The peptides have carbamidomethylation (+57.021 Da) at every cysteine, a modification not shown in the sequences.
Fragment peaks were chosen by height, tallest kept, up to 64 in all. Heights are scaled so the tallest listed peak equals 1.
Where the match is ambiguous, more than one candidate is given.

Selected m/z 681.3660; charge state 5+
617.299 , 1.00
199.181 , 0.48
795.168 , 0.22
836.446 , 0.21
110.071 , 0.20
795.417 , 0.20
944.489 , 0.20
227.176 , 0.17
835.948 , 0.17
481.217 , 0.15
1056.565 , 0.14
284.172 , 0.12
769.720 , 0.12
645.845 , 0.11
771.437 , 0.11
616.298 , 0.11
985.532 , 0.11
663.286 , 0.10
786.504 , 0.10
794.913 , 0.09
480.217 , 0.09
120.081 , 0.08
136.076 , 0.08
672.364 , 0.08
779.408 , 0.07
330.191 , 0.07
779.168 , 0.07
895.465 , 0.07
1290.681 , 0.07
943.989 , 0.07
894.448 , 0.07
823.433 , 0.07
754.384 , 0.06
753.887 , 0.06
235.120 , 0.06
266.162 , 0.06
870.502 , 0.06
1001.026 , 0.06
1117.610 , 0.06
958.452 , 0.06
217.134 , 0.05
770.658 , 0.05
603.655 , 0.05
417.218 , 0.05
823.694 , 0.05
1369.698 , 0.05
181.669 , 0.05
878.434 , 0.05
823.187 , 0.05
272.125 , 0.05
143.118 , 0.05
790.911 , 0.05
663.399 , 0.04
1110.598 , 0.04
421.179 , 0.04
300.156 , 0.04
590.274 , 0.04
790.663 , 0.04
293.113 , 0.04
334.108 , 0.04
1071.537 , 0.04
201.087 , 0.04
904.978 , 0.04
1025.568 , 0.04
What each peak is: 284.172 -> y2 +HK, 672.364 -> y6, 771.437 -> y7 +V, 870.502 -> y8 +V, 985.532 -> y9 +D, 1056.565 -> y10 +A, 1290.681 -> y12 +PH, 645.845 -> y12^2, 835.948 -> y16^2, 227.176 -> b2 +LL, 1071.537 -> b10, 266.162 -> y2-H2O, 895.465 -> y17-H2O^2, 199.181 -> a2, 334.108 -> internal-DM(ox)A, 110.071 -> imm. H, 120.081 -> imm. F, 836.446 -> y16^2 M+1
Likeliest peptide: LLVDM(ox)AHFAGLVAAGLHPSPVPHADVVSTTVHK (prob. 90%)
Elemental formula: C154H244N42O43S | Monoisotopic mass: 3401.7918 Da | Mass error: +0.5 ppm | Explained intensity: 35% | Backbone bonds with an ion: 10 of 32 | Species: Mycobacterium tuberculosis | Precursor neutral mass: 3401.794 Da | Order not shown by the fragments: V3-G10, L11-H17, P18-V21, P22-H23, S28-V31, H32-K33

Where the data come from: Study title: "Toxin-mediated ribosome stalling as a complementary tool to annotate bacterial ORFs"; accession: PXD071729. This sample is of Mycobacterium tuberculosis H37Rv origin. Digestion protease: trypsin. Spectra were acquired on Orbitrap Eclipse.